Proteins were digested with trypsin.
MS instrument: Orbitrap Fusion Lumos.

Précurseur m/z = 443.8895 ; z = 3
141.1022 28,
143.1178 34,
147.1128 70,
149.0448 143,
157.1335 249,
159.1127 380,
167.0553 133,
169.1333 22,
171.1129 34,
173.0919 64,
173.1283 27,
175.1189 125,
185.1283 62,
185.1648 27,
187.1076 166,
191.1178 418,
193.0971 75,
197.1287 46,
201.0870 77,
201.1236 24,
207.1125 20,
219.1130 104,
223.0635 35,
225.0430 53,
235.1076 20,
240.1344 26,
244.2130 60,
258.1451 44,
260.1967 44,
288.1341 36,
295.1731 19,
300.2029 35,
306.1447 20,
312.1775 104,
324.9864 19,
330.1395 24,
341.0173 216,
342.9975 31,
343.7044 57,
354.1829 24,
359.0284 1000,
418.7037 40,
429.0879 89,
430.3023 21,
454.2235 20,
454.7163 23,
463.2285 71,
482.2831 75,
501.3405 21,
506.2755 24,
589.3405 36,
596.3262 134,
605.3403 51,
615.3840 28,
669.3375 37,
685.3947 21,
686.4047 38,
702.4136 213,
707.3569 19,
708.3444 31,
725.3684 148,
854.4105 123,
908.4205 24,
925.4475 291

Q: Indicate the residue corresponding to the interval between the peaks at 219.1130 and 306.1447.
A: Delta = 87.0317; match: serine (S) (residue mass 87.0320).

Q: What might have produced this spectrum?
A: AFSVAEENGIHR, secure, 99%

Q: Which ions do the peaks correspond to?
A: y1 at 175.1189; a2 at 191.1178; b2 at 219.1130; internal SVA-H2O at 240.1344; internal SVA at 258.1451; b3-H2O at 288.1341; b3 at 306.1447; y2 at 312.1775; y6-H2O^2 at 354.1829; y7-H2O^2 at 418.7037; y8-H2O^2 at 454.2235; y8-NH3^2 at 454.7163; y8^2 at 463.2285; y4 at 482.2831; y5 at 596.3262; y6-H2O at 707.3569; y6-NH3 at 708.3444; y6 at 725.3684; y7 at 854.4105; y8-NH3 at 908.4205; y8 at 925.4475

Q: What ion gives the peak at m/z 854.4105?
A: m/z 854.4105 is assigned as y7, that is, the last 7 residues (EENGIHR), charge 1+.

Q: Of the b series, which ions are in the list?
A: b2 and b3.

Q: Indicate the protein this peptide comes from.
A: Cortexillin, putative (EHI_104560, B1N341), residues 201 to 212.